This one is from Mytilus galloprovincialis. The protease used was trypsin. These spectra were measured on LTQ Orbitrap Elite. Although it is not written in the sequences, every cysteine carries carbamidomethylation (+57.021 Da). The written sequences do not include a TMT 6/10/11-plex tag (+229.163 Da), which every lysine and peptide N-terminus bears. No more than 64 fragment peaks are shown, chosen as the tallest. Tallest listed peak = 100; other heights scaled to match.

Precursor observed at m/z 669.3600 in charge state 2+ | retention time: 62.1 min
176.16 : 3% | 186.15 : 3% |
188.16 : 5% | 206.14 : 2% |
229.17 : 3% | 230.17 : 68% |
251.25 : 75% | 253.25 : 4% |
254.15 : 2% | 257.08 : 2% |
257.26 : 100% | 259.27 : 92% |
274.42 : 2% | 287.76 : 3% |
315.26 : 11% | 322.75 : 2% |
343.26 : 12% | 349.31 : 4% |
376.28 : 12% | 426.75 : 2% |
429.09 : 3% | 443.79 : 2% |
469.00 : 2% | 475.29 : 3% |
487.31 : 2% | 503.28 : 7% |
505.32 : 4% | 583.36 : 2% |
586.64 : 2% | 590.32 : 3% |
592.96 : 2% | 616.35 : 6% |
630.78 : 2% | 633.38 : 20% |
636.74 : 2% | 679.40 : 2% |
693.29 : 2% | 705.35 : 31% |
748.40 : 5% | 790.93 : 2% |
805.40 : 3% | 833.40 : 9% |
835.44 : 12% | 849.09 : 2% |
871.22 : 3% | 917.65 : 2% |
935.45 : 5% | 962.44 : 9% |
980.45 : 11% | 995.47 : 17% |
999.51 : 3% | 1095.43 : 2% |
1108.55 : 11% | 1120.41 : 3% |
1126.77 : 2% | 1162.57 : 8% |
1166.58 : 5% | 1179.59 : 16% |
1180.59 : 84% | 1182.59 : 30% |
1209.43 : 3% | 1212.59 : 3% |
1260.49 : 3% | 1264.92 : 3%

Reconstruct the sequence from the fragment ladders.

The neutral mass calculated from the precursor m/z 669.3600 and charge 2+ is 1336.705 Da.

y ions, from the C-terminus, starting at water plus a proton (19.018):
y1 376.28: +357.26 = K(+229.16)
y2 505.32: +129.04 = E
y3 633.38: +128.06 = Q
y4 748.40: +115.02 = D
y5 835.44: +87.04 = S
y6 995.47: +160.03 = C(+57.02)
From: last y ion; to: whole peptide (MH+); difference: 342.24 = L/I with the terminal +229.16

b ladder (N-terminus first), start = proton (1.007):
b1 343.26: +342.25 = L/I with the terminal +229.16
b2 503.28: +160.02 = C(+57.02)
b3 590.32: +87.04 = S
b4 705.35: +115.03 = D
b5 833.40: +128.05 = Q
b6 962.44: +129.04 = E
Subtracting water and the last b ion from MH+: 357.26 = K(+229.16)

Peptide match LCSDQEK; calc. mass 1336.706 Da. Note that the steps do not separate L from I.

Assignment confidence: 99%
Annotation: {"230.17": "intact tag", "315.26": "a1", "343.26": "b1", "376.28": "y1", "475.29": "a2", "487.31": "y2-H2O", "503.28": "b2", "505.32": "y2", "590.32": "b3", "616.35": "y3-NH3", "633.38": "y3", "705.35": "b4", "748.40": "y4", "805.40": "a5", "833.40": "b5", "835.44": "y5", "962.44": "b6", "995.47": "y6"}